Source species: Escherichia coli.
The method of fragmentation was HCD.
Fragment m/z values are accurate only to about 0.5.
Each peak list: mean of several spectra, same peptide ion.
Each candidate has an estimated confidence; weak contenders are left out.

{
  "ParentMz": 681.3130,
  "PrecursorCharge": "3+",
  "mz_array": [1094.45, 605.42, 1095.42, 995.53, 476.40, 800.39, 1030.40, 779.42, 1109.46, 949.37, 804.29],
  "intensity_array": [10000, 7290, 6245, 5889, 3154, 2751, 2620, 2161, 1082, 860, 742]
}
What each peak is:
605.42: y_5
1094.45: b_9
1095.42: b_9 M+1
Ranked matches:
1. FM(ox)DDHGFLDIETPM(ox)LTK: 60%
2. other: 40%